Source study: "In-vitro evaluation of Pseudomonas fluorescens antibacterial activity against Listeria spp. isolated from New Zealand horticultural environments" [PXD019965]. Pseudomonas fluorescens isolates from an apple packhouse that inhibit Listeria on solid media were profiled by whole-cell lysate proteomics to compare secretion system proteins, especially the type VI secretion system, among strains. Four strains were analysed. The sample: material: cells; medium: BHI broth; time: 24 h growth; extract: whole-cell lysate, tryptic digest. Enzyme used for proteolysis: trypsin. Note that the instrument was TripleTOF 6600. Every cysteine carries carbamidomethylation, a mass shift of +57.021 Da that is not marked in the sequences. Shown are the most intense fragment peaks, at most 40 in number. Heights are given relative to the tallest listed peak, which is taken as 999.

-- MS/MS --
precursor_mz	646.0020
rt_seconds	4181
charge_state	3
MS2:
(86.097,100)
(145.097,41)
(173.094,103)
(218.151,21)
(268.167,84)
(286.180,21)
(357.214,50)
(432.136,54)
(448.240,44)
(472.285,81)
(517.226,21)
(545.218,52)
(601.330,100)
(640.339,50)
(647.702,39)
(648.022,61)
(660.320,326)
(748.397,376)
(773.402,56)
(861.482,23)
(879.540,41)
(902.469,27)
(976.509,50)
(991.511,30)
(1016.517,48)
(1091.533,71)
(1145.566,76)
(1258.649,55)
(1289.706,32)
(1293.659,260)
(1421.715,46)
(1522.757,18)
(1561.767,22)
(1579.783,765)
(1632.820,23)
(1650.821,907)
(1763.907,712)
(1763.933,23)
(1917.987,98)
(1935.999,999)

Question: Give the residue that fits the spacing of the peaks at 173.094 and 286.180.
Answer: Gap 113.086: leucine or isoleucine (L/I), residue mass 113.084.

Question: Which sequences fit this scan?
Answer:
1) ATLAGTYLEDKLPDTEAK (almost certain)

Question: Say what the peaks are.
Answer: 86.097 is Imm-L/I | 145.097 is a2 | 173.094 is b2 | 218.151 is y2 | 268.167 is b3-18 | 286.180 is b3 | 357.214 is b4 | 448.240 is y4 | 660.320 is y6 | 773.402 is y7 | 902.469 is b9-18 | 1016.517 is y9 | 1145.566 is y10 | 1258.649 is y11 | 1421.715 is y12 | 1522.757 is y13 | 1561.767 is y14-18 | 1579.783 is y14 | 1632.820 is y15-18 | 1650.821 is y15 | 1763.907 is y16 | 1935.999 is p

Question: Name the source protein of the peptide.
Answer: ABC transporter substrate-binding protein (CIB54_11305, A0A2N1E816), residues 141 to 158 (other genes whose proteins hold it: 4).

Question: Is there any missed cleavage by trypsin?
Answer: Yes; the enzyme missed 1, after K11.